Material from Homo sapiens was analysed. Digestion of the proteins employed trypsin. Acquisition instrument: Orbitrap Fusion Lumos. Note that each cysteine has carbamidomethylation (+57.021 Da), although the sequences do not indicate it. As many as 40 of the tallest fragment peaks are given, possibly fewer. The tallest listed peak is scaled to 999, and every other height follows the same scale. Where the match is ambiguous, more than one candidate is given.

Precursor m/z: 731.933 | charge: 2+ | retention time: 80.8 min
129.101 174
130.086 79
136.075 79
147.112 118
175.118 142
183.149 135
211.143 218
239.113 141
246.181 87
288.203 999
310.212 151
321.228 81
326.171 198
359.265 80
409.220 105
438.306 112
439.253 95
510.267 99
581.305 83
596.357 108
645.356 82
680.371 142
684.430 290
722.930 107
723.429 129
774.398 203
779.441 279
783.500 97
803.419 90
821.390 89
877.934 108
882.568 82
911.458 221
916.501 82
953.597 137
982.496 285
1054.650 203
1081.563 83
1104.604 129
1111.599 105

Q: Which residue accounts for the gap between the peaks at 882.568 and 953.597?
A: Observed 71.029, residue mass 71.037, matched to alanine (A).

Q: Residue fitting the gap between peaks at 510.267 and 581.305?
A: The gap is 71.038, which matches alanine (A), residue mass 71.037.

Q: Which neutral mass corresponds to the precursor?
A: 1461.851 Da. Working: subtract the proton mass 1.00728 from the m/z, then multiply by 2.

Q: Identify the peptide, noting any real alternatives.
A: GLTHTAVVPLDLVK
P(correct): 99%

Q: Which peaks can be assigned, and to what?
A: y(6) (684.430), b(8) (779.441), y(10) (1054.650), PLD internal (326.171), y(1)-H2O (129.101), VPL internal (310.212), b(7) (680.371), y(9) (953.597), b(11) (1104.604), precursor-NH3++ (723.429), y(1) (147.112), y(11)++ (596.357), precursor-H2O++ (722.930), b(4) (409.220), b(5) (510.267), y(7) (783.500), PLDL internal (439.253), y(2) (246.181), b(6) (581.305), y(8) (882.568), y(3) (359.265), y(1)-NH3 (130.086)